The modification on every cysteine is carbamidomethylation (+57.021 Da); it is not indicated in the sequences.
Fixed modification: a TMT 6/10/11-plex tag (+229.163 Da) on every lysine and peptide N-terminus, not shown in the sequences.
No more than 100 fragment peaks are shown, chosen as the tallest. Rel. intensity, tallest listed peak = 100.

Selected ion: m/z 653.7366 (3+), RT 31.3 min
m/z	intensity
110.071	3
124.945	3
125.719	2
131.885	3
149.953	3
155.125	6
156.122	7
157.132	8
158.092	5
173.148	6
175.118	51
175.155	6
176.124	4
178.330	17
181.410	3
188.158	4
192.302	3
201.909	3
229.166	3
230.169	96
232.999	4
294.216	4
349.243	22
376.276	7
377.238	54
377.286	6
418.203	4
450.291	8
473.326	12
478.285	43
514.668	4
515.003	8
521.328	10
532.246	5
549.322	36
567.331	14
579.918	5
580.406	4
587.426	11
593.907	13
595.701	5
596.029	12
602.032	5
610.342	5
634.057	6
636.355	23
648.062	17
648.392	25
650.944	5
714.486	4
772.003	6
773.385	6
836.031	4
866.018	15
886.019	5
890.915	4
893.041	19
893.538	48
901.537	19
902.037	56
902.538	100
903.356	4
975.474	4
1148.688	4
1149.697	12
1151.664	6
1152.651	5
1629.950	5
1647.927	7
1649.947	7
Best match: KIKELQNAGDR - probable, 90%
Calculated monoisotopic mass: 1958.1881 Da | Intensity explained: 27% | Backbone bonds with an ion: 5 of 10 | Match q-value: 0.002 | Protein match: Plectin (PLEC, Q15149) | Residues: 808-818 | Order taken from the database: I2-E4, L5-Q6, A8-D10
Ion assignments: 175.118 y1, 418.203 y4, 532.246 y5, 773.385 y7, 587.426 b1, 294.216 b1²⁺, 593.907 b4²⁺, 893.041 b10²⁺, 158.092 y1-NH3, 648.062 precursor-NH3³⁺, 230.169 cleaved tag, 176.124 y1 M+1, 648.392 precursor-NH3³⁺ M+1

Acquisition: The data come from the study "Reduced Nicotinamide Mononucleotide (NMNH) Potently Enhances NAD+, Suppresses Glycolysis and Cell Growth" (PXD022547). The biological source of the sample is Homo sapiens. Sample details: material: cultured cells. Proteolysis was carried out with trypsin. These are HCD spectra acquired on Orbitrap Fusion Lumos.